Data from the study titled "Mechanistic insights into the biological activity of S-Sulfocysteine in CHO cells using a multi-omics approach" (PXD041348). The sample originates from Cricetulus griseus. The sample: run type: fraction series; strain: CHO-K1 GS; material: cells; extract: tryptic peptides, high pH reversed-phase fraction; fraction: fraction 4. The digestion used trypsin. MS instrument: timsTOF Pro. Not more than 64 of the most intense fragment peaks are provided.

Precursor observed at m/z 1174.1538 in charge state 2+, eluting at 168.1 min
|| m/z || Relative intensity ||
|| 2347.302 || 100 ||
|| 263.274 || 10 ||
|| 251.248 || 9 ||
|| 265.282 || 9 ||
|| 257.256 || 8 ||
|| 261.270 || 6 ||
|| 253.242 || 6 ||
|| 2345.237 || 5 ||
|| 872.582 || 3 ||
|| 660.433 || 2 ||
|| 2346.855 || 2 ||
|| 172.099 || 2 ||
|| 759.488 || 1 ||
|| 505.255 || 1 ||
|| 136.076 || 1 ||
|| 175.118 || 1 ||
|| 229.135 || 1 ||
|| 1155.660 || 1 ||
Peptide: [TMTpro]-ELLVLPIYANLPSDMQAR
Estimated probability: 0.90
Other possibilities: none
Modifications: a TMTpro tag on the N-terminus | Elemental formula: C100[13C]7H176N24[15N]2O30S | Mass error: -0.5 ppm | Matched intensity: 65% | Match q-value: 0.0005 | Neutral mass: 2346.293 Da | Stretches of unproven order: E1-L3, P6-D14, M15-A17
Peak annotations: 2347.302 [precursor], 872.582 [b5], 660.433 [b3], 759.488 [b4], 505.255 [y4], 136.076 [Imm-Y], 175.118 [y1]